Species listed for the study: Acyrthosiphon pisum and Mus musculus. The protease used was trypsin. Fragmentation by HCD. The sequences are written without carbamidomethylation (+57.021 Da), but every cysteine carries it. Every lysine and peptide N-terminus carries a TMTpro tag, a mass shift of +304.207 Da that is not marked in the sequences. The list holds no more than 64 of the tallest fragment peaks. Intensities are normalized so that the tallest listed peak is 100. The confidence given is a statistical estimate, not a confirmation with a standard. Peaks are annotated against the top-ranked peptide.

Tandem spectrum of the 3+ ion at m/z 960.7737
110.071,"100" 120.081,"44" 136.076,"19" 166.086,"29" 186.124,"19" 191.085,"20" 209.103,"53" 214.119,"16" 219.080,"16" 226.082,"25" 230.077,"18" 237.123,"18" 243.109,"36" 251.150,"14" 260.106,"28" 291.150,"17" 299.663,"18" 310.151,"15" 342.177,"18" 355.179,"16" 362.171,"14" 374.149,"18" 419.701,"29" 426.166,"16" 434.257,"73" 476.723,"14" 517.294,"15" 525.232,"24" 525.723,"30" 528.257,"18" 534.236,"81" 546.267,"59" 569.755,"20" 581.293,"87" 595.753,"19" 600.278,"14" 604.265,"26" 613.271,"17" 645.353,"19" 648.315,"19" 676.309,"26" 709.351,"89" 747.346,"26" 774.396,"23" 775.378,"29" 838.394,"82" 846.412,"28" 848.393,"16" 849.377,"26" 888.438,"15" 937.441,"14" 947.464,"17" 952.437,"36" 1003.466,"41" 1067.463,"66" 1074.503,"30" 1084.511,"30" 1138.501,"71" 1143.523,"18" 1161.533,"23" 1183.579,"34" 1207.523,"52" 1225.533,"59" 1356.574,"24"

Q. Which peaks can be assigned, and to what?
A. imm H = 110.07, imm F = 120.08, imm Y = 136.08, y1 = 166.09, internal NV-CO = 186.12, internal SM-CO = 191.09, internal HA = 209.10, internal NV = 214.12, internal SM = 219.08, internal ND = 230.08, y2 = 237.12, internal QN = 243.11, internal LH = 251.15, internal MQ = 260.11, internal HAT = 310.15, internal QNV = 342.18, internal VFD = 362.17, internal MQN = 374.15, internal FDY = 426.17, b1 = 434.26, b2-CH4SO = 517.29, internal VFDY = 525.23, y5-H2O = 528.26, y5 = 546.27, b2 = 581.29, b3-CH4SO = 645.35, b3 = 709.35, b4-CH4SO = 774.40, b4 = 838.39, b5-CH4SO = 888.44, y8 = 937.44, b5 = 952.44, b6-CH4SO = 1003.47, b6 = 1067.46, b7-CH4SO = 1074.50, y9 = 1084.51, b7 = 1138.50, b8-CH4SO = 1161.53, y10 = 1183.58, b8-H2O = 1207.52, b8 = 1225.53, b9 = 1356.57

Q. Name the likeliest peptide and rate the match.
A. EM[+15.9949]QENDASMQNVVFDYLHATAF [0.99]

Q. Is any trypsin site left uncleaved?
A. Missed cleavages: none.

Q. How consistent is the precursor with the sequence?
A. The theoretical m/z is 960.7762, which gives an error of -2.6 ppm.

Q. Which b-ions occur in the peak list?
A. b1, b2, b3, b4, b5, b6, b7, b8 and b9.